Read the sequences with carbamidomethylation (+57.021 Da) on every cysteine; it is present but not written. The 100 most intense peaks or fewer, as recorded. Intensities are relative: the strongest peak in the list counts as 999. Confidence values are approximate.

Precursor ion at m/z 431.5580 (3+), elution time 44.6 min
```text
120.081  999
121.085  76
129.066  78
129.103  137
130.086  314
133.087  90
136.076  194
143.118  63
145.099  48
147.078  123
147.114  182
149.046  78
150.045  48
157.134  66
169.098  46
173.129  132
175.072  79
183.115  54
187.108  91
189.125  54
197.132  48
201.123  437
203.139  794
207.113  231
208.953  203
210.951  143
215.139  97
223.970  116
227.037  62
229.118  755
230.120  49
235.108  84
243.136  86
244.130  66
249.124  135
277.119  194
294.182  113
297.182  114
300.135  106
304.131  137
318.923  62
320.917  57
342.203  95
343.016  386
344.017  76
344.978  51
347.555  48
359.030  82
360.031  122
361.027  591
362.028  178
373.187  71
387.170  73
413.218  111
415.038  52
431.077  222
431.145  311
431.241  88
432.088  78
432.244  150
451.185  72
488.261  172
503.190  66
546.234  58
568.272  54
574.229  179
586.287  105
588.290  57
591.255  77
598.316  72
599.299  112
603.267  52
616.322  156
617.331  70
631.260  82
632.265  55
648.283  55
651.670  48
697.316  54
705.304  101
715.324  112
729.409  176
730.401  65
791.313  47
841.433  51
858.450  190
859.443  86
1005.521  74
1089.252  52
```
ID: ISSFEIQGHFK - high, 99%
Modified residues: none
Formula: C60H89N15O17
Calculated monoisotopic mass: 1291.6561 Da
Precursor mass error: -3.0 ppm
Explained intensity: 28%
Organism: Aspergillus oryzae
Peptide ends: one end was not made by the enzyme
Ion assignments:
imm. F	120.081
imm. F isotope	121.085
y1-H2O	129.103
y1-NH3	130.086
y1	147.114
a2	173.129
b2-H2O	183.115
b2	201.123
y2	294.182
SSFE internal	451.185
y4	488.261
y5-NH3	599.299
y5	616.322
y5 isotope	617.331
y6	729.409
y7-NH3	841.433
y7	858.450
y8	1005.521

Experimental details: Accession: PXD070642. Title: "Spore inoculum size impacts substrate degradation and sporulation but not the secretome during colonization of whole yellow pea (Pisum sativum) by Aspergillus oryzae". The study covers Lathyrus oleraceus and Aspergillus oryzae RIB40. The sample: material: aqueous extract of colonized pea; time: 7 days; medium: whole yellow pea (solid-state fermentation). The proteins were cleaved with trypsin. Instrument | Orbitrap Exploris 480.